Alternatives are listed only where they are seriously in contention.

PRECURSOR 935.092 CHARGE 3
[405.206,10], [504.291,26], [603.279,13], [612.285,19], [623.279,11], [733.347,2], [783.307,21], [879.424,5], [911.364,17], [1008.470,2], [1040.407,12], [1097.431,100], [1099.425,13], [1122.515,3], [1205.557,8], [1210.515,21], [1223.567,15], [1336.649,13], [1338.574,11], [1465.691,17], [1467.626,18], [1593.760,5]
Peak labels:
y3	405.206
b4	504.291
b10-H2O++	603.279
b10++	612.285
y5	623.279
b12++	733.347
y6	783.307
b7	879.424
y7	911.364
b8	1008.470
y8	1040.407
y9	1097.431
b9	1122.515
b10-H2O	1205.557
y10	1210.515
b10	1223.567
b11	1336.649
y11	1338.574
b12	1465.691
y12	1467.626
b13	1593.760
Ranking:
#1 ARIYPYDENTLEQLGEQC[+57.0215]SMTER (99%)
Theoretical neutral mass: 2802.2589 Da; Explained intensity: 96%; Precursor neutral mass: 2802.254 Da

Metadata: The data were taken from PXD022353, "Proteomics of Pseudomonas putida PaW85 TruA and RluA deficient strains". The sample under study is from Pseudomonas putida KT2440. The sample: strain: PaW85 (KT2440 isogenic); material: whole cells; genotype: truA deletion; medium: M9 glucose + casamino acids; time: mid-log phase. The digesting enzyme was trypsin. The peptides were measured on LTQ Orbitrap XL.